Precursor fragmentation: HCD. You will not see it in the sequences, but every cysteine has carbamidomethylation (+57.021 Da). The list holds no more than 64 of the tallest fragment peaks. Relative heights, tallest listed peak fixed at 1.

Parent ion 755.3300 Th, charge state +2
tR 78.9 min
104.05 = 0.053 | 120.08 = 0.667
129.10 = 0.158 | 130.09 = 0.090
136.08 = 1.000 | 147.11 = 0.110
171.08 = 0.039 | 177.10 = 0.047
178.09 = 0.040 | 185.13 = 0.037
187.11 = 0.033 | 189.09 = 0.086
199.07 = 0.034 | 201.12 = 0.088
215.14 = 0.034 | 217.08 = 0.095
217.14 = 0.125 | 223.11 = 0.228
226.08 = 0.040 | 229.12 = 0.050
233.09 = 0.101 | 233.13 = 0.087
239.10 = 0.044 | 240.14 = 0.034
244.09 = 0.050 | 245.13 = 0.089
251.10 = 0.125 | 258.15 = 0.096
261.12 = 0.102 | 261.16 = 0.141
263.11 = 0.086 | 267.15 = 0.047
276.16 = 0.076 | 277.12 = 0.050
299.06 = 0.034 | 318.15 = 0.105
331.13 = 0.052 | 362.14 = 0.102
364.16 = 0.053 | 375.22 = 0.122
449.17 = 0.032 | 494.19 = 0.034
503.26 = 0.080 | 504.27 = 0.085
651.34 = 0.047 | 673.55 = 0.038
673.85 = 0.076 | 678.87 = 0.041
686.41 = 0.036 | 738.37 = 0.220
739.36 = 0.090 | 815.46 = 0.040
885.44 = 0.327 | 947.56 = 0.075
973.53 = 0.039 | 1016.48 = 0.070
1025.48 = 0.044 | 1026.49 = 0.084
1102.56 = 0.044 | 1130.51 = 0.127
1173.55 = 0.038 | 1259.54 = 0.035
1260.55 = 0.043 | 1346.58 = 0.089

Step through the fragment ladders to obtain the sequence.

The precursor appears at m/z 755.3300 with charge 2+; its neutral mass is 1508.645 Da.

The y ions, taken from the C-terminus, build up from water plus a proton (19.018):
y1 147.11: +128.09 = K
y2 276.16: +129.05 = E
y3 375.22: +99.06 = V
y4 504.27: +129.05 = E
y5 651.34: +147.07 = F
y6 738.37: +87.03 = S
y7 885.44: +147.07 = F
y8 1016.48: +131.04 = M
How far from the last y ion to MH+? 493.17 = a gap (residues unknown)

b ladder from the N-terminus, baseline proton = 1.007:
b2 251.10: +250.09 = a mass that would fit S + Y
b4 494.19: +243.09 = a mass that would fit D + Q, or E + N, or G + W

These singly charged ions give only part of the sequence: <250.09><243.09>MFSFEVEK.

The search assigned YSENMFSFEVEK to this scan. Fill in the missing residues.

The gap of 250.09 is YS, calculated 250.095.
The gap of 243.09 is EN, calculated 243.086.
The whole peptide comes to 1508.649 Da, against 1508.645 measured.

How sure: fairly high
Fragment ions:
* 136.08 = imm Y
* 120.08 = imm F
* 885.44 = y7
* 223.11 = a2
* 738.37 = y6
* 129.10 = y1-H2O
* 251.10 = b2
* 375.22 = y3
* 147.11 = y1
* 362.14 = b3-H2O
* 233.09 = b2-H2O
* 258.15 = y2-H2O
* 217.08 = SE internal
* 130.09 = y1-NH3
* 201.12 = EV-CO internal
* 189.09 = SE-CO internal
* 504.27 = y4
* 276.16 = y2
* 1016.48 = y8
* 104.05 = imm M
* 331.13 = SEN internal
* 277.12 = FE internal
* 244.09 = EN internal
* 229.12 = EV internal
* 651.34 = y5
* 226.08 = EN-H2O internal
* 199.07 = SE-H2O internal
* 494.19 = b4